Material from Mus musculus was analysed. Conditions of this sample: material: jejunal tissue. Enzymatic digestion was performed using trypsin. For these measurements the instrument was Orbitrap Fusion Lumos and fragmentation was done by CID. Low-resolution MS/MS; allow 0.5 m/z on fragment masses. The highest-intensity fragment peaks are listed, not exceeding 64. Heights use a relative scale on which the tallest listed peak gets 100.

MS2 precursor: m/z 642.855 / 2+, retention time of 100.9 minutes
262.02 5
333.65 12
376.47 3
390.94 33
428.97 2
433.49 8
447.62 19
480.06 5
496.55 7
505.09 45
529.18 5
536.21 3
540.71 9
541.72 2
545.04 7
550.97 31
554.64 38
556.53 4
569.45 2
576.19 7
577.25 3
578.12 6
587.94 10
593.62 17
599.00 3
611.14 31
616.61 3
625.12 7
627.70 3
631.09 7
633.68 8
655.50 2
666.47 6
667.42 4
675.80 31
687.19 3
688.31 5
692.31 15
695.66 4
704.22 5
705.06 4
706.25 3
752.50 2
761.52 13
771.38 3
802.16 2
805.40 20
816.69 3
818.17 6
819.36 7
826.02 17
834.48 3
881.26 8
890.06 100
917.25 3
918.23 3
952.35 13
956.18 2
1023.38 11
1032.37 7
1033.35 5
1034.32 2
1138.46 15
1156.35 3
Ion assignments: y2 +DQ (262.02) | y4 +FA (480.06) | b4 (692.31) | b5 +L (805.40) | b6 +F (952.35) | b7 +A (1023.38) | b8 +D (1138.46) | y5-NH3 (576.19) | y6-H2O (688.31) | a3 (550.97) | y5-NH3 isotope (577.25)
Interpretation: [+229.1629]-VYSLLFADQ
Confidence in the match: secure, 99%
Modified residues: a TMT 6/10/11-plex tag on the N-terminus
Chemical formula: C58[13C]4H94N11[15N]O17
Calculated monoisotopic mass: 1283.6964 Da
Explained intensity: 19%
Bond coverage: 5 of 8
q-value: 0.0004
Cleavage: one end was not made by the enzyme
Residues the ladder does not order: V1-L4